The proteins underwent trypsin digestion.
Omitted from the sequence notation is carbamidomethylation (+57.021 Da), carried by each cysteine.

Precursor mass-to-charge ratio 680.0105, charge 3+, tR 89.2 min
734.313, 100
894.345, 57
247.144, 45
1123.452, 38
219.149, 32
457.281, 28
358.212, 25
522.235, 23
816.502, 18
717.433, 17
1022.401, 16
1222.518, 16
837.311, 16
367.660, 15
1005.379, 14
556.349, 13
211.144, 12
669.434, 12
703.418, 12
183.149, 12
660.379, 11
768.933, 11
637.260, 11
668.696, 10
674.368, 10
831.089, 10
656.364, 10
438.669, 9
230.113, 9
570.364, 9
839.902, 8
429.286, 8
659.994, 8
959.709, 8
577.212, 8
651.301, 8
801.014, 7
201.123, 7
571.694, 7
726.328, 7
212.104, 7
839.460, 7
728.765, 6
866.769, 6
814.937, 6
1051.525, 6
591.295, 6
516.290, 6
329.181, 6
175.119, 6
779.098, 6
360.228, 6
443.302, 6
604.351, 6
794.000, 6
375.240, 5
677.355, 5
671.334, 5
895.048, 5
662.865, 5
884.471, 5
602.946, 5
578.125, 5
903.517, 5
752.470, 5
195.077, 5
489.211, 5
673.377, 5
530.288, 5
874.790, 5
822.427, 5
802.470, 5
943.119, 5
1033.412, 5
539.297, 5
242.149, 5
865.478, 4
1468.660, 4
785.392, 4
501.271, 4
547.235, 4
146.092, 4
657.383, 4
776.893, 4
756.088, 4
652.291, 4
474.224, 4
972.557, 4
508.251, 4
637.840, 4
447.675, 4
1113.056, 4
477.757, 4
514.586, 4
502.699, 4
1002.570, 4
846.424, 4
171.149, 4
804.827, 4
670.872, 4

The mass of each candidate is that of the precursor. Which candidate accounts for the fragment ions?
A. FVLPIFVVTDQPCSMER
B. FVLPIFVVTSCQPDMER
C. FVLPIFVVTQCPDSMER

C. For the b and y ions, the match counts are 13 for A, 12 for B and 18 for C.

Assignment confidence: confident
Interpreted peaks:
* 175.119 = y1
* 522.235 = y4
* 637.260 = y5
* 734.313 = y6
* 367.660 = y6 2+
* 894.345 = y7
* 447.675 = y7 2+
* 1022.401 = y8
* 1123.452 = y9
* 1222.518 = y10
* 1468.660 = y12
* 839.902 = y14 2+
* 247.144 = b2
* 360.228 = b3
* 457.281 = b4
* 570.364 = b5
* 717.433 = b6
* 816.502 = b7
* 438.669 = y7-H2O 2+
* 1005.379 = y8-NH3
* 502.699 = y8-H2O 2+
* 652.291 = y11-H2O 2+
* 219.149 = a2
* 429.286 = a4
* 183.149 = int LP-CO
* 201.123 = int VT
* 211.144 = int LP
* 212.104 = int TQ-H2O
* 230.113 = int TQ
* 329.181 = int VTQ
* 358.212 = int PIF
* 489.211 = int VTQC
* 556.349 = int PIFVV